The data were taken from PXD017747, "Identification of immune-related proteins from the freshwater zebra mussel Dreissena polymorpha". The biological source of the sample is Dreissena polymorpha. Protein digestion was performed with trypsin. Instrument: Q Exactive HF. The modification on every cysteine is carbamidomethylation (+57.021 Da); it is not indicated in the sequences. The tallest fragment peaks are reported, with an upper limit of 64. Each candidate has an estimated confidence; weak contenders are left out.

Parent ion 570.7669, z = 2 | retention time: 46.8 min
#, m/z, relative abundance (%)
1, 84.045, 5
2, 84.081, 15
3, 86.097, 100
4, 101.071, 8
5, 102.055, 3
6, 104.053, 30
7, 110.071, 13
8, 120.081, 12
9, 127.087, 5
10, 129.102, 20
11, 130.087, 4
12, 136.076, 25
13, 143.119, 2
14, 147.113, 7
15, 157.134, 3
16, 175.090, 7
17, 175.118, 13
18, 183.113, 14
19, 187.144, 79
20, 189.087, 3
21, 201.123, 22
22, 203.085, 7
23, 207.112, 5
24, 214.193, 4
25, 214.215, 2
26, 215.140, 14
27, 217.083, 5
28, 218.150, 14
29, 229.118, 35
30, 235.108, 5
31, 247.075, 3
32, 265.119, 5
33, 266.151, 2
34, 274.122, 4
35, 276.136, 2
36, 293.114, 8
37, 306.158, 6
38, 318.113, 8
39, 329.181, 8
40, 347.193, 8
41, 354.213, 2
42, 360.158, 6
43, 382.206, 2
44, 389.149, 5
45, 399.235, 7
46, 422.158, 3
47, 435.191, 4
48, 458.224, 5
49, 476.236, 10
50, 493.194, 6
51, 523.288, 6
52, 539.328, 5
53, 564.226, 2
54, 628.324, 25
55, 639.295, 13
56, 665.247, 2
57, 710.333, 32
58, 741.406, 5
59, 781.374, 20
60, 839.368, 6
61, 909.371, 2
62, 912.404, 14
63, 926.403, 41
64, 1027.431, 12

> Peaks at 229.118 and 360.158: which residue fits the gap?
The spacing comes out at 131.040. That corresponds to methionine (M), residue mass 131.040.

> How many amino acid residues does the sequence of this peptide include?
Residue count: 10.

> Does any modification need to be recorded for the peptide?
No, none to report.

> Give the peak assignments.
86.097  immonium L/I
229.118  b2
710.333  y6
104.053  immonium M
136.076  immonium Y
201.123  a2
781.374  y7
129.102  y1-H2O
84.081  immonium K-NH3
912.404  y8
218.150  y2
639.295  y5
1027.431  y9
476.236  y4
329.181  y3-H2O
347.193  y3
318.113  internal DMA
293.114  internal YE
147.113  y1
175.090  internal MA-CO
203.085  internal MA
360.158  b3
493.194  internal AYEE
84.045  immonium E-H2O
207.112  internal AY-CO
458.224  y4-H2O
235.108  internal AY
389.149  internal DMAA
265.119  internal YE-CO
274.122  internal MAA
130.087  y1-NH3
435.191  internal AAYE
102.055  immonium E
422.158  internal YEE
247.075  internal DM

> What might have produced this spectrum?
IDMAAYEEAK
Match confidence: 0.99

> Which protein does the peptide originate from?
Alanine--tRNA ligase (DPMN_169393, A0A9D4DV47), residues 276 to 285.

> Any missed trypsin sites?
No site was missed.

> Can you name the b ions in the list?
b2 and b3.